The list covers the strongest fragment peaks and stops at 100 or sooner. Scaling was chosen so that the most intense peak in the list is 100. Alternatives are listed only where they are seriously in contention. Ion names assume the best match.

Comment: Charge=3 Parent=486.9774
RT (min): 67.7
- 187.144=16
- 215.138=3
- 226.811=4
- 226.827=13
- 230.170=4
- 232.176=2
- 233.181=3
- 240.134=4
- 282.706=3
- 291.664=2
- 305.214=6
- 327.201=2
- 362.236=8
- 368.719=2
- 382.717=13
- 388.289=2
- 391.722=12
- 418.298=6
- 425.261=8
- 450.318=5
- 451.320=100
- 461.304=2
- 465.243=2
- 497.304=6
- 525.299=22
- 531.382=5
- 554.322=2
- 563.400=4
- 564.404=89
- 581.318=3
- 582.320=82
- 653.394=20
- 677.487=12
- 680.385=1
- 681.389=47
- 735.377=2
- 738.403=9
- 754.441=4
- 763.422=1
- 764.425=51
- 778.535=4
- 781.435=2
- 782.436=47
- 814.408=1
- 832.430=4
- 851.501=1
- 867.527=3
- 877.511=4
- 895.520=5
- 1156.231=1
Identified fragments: 451.320 -> y1, 564.404 -> y2, 282.706 -> y2²⁺, 677.487 -> y3, 778.535 -> y4, 362.236 -> b1, 525.299 -> b2, 582.320 -> b3, 681.389 -> b4, 782.436 -> b5, 895.520 -> b6, 764.425 -> b5-H2O, 877.511 -> b6-H2O, 497.304 -> a2, 554.322 -> a3, 653.394 -> a4, 754.441 -> a5, 867.527 -> a6, 187.144 -> TI-CO internal, 215.138 -> TI internal, 305.214 -> cleaved tag
Ranking:
1. [TMTpro]-GYGVTIIK[TMTpro], probability 99%
Modifications: a TMTpro tag on the N-terminus and a TMTpro tag on K8
Elemental formula: C56[13C]14H117N11[15N]4O17
Calculated monoisotopic mass: 1457.9103 Da
Precursor mass error: +0.1 ppm
From protein: Dihydrolipoyl dehydrogenase (pdhD, Q6MPR7)
Measured neutral mass: 1457.910 Da

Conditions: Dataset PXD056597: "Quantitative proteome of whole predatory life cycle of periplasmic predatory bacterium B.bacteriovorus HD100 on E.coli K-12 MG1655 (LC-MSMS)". Origin (species): Bdellovibrio bacteriovorus HD100. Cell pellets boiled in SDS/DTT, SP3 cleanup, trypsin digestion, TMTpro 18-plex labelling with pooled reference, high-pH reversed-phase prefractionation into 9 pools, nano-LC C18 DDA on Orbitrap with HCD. The sample: strain: HD100 and K-12 MG1655; material: cell pellet; genotype: wild type; medium: Ca/HEPES buffer. The proteins underwent trypsin digestion. MS/MS acquired on Orbitrap Fusion Lumos.